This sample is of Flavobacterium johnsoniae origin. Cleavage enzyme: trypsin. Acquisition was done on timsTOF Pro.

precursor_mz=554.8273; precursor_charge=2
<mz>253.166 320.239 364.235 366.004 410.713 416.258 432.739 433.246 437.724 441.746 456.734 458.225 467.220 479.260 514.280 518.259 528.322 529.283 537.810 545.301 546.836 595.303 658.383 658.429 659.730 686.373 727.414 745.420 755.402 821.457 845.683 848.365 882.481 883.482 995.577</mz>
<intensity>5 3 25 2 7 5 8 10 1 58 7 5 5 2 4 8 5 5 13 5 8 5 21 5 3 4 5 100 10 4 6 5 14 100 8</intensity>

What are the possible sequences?
* LIHSLEQLR (almost certain, 99%)

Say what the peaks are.
745.420 (y6); 441.746 (y7^2); 364.235 (b3); 658.383 (y5); 882.481 (y7); 995.577 (y8); 432.739 (y7-H2O^2); 545.301 (y4); 727.414 (y6-H2O); 416.258 (y3); 458.225 (SLEQ internal); 821.457 (b7)

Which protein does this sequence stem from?
UvrABC system protein A (SAMN05444388_11426, A0A1M5UK94), residues 532 to 540.

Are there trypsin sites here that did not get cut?
Count: 0.

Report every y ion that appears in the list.
y3, y4, y5, y6, y7 and y8.

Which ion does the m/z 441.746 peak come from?
At m/z 441.746 the ion is y7^2, which denotes the last 7 residues (HSLEQLR), charge 2+.